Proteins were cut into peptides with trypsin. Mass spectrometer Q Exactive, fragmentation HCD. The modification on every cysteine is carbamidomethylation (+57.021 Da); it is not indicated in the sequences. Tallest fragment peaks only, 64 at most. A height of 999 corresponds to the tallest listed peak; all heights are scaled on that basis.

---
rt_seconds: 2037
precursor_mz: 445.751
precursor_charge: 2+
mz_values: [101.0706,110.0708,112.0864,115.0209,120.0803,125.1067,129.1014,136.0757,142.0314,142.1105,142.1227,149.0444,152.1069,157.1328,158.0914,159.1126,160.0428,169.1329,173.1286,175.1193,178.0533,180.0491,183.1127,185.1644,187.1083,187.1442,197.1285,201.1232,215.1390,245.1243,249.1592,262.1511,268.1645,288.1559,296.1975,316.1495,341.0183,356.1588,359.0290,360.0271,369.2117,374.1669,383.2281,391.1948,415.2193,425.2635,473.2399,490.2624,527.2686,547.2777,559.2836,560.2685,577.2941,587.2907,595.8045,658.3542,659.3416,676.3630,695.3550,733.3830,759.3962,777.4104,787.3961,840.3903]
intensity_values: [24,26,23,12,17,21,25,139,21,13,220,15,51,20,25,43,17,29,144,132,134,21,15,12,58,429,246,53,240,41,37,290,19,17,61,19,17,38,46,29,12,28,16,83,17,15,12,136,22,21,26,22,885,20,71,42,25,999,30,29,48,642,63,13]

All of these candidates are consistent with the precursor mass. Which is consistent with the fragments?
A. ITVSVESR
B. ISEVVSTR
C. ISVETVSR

Choice A, ITVSVESR. Compare the matched b and y ions: 8 for A, 3 for B and 4 for C.

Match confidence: 0.99
Fragment assignments: 112.0864 imm(R-NH3) | 158.0914 y1-NH3 | 159.1126 int. VS-CO | 173.1286 int. TV-CO | 175.1193 y1 | 183.1127 int. TV-H2O | 187.1083 int. VS | 187.1442 a2 | 197.1285 b2-H2O | 201.1232 int. TV | 215.1390 b2 | 245.1243 y2-NH3 | 262.1511 y2 | 288.1559 int. TVS | 296.1975 b3-H2O | 316.1495 int. SVE | 374.1669 y3-NH3 | 383.2281 b4-H2O | 391.1948 y3 | 415.2193 int. VSVE | 473.2399 y4-NH3 | 490.2624 y4 | 559.2836 y5-H2O | 560.2685 y5-NH3 | 577.2941 y5 | 658.3542 y6-H2O | 659.3416 y6-NH3 | 676.3630 y6 | 759.3962 y7-H2O | 777.4104 y7